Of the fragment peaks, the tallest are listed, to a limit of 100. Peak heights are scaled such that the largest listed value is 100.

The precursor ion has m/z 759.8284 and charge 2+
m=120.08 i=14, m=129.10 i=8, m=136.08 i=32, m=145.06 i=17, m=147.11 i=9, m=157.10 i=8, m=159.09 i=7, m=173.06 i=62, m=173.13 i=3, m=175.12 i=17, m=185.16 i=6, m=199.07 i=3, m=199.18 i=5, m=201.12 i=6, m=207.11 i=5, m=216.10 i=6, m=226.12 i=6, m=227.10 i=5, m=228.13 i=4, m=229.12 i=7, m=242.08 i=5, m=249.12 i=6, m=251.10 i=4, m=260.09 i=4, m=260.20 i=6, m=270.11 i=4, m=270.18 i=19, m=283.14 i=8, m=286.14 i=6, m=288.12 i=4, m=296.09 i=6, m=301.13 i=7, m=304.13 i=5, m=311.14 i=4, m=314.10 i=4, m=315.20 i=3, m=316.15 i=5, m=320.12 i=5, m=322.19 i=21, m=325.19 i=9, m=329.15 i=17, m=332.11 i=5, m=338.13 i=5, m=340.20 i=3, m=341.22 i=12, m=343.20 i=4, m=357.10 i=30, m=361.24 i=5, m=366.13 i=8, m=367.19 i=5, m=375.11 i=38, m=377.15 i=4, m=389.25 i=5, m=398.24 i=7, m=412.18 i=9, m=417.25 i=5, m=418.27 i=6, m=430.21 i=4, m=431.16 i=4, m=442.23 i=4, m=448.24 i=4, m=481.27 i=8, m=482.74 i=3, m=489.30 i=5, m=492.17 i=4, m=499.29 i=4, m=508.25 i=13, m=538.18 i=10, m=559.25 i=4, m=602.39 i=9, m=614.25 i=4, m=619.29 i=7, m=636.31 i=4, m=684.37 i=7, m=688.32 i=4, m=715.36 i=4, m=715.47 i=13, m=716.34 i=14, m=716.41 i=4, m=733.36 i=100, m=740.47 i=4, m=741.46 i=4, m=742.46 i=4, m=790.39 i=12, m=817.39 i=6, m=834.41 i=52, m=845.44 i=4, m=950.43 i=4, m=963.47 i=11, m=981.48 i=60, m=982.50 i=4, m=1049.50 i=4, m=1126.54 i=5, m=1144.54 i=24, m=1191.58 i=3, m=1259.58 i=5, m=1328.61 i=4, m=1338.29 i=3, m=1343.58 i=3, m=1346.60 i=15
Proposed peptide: (carb)-ESDYFTPQGEFR
How sure: very high, 99%
Mods: carbamylation on the N-terminus
Elemental formula: C67H91N17O24
Bond coverage: 10 of 11
Protein's organism: Homo sapiens
Residues the ladder does not order: G9-E10
Peak annotations: {"175.12": "y1", "322.19": "y2", "508.25": "y4", "636.31": "y5", "733.36": "y6", "367.19": "y6^2", "834.41": "y7", "981.48": "y8", "1144.54": "y9", "1259.58": "y10", "1346.60": "y11", "173.06": "b1", "260.09": "b2", "375.11": "b3", "538.18": "b4", "619.29": "y5-NH3", "715.36": "y6-H2O", "716.34": "y6-NH3", "963.47": "y8-H2O", "1126.54": "y9-H2O", "242.08": "b2-H2O", "357.10": "b3-H2O", "145.06": "a1", "226.12": "internal PQ", "249.12": "internal FT", "283.14": "internal YF-CO", "311.14": "internal YF", "366.13": "internal SDY", "412.18": "internal PQGE", "559.25": "internal PQGEF", "120.08": "immonium F", "136.08": "immonium Y"}

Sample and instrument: The sample comes from Homo sapiens. Sample details: clinical group: histologically normal; time: adult; material: monocytes; extract: basic reversed-phase peptide fractionation; method: basic reversed-phase fractionation, LTQ Orbitrap Elite; fraction: 23. Enzyme used for proteolysis: trypsin. Spectra were acquired by HCD fragmentation.